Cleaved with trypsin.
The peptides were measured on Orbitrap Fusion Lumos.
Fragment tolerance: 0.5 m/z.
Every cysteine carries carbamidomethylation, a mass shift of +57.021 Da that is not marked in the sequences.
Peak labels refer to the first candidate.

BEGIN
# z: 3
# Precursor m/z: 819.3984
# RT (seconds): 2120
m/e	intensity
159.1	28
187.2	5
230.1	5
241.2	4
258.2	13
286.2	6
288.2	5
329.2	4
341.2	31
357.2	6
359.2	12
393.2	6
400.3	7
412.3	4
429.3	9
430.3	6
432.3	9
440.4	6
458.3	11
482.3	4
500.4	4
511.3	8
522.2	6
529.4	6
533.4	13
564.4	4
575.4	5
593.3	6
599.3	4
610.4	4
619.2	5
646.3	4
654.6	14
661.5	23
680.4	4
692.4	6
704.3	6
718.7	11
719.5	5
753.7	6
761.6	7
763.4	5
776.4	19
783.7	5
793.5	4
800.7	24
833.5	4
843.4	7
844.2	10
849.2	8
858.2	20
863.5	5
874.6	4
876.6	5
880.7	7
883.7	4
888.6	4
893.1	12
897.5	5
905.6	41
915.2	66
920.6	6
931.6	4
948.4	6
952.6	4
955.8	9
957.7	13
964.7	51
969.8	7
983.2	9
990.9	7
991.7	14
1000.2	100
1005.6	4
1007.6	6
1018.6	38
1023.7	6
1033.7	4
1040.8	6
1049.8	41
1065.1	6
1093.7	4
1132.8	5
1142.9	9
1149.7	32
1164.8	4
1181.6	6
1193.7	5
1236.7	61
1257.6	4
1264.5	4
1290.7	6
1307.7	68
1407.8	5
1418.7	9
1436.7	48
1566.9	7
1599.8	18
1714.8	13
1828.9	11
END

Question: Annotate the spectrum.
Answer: y4 at 432.3 | y5 at 533.4 | y6 at 661.5 | y11 at 1236.7 | y12 at 1307.7 | y12²⁺ at 654.6 | y13 at 1436.7 | y13²⁺ at 718.7 | y14 at 1599.8 | y14²⁺ at 800.7 | y15 at 1714.8 | y15²⁺ at 858.2 | y16 at 1828.9 | y16²⁺ at 915.2 | y17²⁺ at 964.7 | y18²⁺ at 1000.2 | y19²⁺ at 1049.8 | y20²⁺ at 1142.9 | b3 at 359.2 | b4 at 458.3 | b5 at 529.4 | b8²⁺ at 429.3 | b10 at 1149.7 | y12-NH3 at 1290.7 | y13-H2O at 1418.7 | y17-H2O²⁺ at 955.8 | b3-H2O at 341.2 | b5-H2O at 511.3 | Imm-W at 159.1

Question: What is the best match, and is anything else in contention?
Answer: ATWVAVNDYEAGM[+15.9949]LEEKTGLSR
Match probability: 98%
Other contenders: n/a

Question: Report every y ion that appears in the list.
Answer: y4, y5, y6, y11, y12, y13, y14, y15, y16, y17, y18, y19 and y20.